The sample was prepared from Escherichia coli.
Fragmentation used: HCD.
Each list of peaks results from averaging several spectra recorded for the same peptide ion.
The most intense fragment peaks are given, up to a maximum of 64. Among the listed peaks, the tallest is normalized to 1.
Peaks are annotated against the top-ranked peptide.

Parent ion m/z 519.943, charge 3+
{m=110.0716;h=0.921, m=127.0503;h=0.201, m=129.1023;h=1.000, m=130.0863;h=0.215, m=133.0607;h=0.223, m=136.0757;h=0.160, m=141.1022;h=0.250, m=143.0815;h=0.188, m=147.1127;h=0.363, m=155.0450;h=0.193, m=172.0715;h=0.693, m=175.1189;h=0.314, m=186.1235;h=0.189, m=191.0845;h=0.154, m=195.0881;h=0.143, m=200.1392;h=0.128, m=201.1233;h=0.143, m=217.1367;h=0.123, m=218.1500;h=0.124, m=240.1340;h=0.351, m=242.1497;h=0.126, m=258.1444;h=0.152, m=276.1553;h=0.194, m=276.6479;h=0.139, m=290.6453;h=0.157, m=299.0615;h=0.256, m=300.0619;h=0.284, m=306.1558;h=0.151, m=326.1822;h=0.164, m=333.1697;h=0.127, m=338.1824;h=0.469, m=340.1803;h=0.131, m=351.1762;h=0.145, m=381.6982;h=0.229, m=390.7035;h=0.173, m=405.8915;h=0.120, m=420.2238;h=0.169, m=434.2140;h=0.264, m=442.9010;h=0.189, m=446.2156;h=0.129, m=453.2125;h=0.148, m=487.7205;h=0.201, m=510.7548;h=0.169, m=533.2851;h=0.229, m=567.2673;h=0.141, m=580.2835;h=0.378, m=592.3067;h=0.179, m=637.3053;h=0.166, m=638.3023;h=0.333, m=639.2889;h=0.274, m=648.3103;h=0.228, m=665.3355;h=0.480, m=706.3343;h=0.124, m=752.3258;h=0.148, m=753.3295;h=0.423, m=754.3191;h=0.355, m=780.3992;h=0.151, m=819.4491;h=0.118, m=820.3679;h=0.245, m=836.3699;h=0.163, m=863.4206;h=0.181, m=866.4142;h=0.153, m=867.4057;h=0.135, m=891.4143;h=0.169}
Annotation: 133.0607 y(1)+ +N | 665.3355 y(6)+ | 333.1697 y(6)++ | 186.1235 b(2)+ +GK | 580.2835 b(5)+ +EQH | 290.6453 b(5)++ | 340.1803 b(6)++ +V | 780.3992 b(7)+ +T | 390.7035 b(7)++ | 648.3103 y(6)-NH3+ | 381.6982 b(7)-H2O++ | 306.1558 int PAH | 338.1824 int HVT | 434.2140 int PAHQ | 533.2851 int PAHQV | 110.0716 H immonium
Leading candidate: GKEQHVTIPAHQVN
P(correct): 0.90
PTMs: none
Chemical formula: C67H108N22O21
Theoretical neutral mass: 1556.8059 Da
Backbone bonds with an ion: 6 of 13
Source protein: Glutamine synthetase (glnA, P0A9C5)
Position in protein: 27-40
Species: Escherichia coli
Order not shown by the fragments: G1-K2, E3-H5, P9-V13